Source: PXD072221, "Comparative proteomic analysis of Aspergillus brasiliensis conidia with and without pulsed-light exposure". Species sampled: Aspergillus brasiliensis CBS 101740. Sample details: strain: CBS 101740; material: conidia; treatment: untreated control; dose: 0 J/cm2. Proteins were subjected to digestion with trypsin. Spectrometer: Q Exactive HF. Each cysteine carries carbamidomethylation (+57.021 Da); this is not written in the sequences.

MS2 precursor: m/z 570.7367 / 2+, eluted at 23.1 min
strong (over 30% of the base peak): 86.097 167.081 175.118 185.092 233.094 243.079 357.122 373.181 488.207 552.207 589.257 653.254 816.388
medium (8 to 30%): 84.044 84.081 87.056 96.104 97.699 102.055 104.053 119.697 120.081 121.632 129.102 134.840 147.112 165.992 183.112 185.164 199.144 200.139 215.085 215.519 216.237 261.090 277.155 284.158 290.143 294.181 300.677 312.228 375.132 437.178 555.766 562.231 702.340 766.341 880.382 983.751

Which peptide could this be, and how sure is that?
{"EMNLTDM[+15.9949]DR": "99%"}

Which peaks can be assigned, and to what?
84.044 Imm-E-H2O, 86.097 Imm-L/I, 87.056 Imm-N, 102.055 a1, 104.053 Imm-M, 175.118 y1, 233.094 a2, 243.079 b2-H2O, 261.090 b2, 290.143 y2, 357.122 b3-H2O, 373.181 y3-CH4SO, 375.132 b3, 437.178 y3, 488.207 y4-CH4SO, 552.207 y4, 589.257 y5-CH4SO, 653.254 y5, 702.340 y6-CH4SO, 766.341 y6, 816.388 y7-CH4SO, 880.382 y7

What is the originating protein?
Nephrocystin 3-like N-terminal domain-containing protein (ASPBRDRAFT_162737, A0A1L9U5M6), residues 1017 to 1025.

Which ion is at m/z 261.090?
m/z 261.090 is identified as b2, representing the first 2 residues (EM), charge 1+.

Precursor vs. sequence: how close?
Referenced to the computed m/z of 570.7366, the error is +0.1 ppm.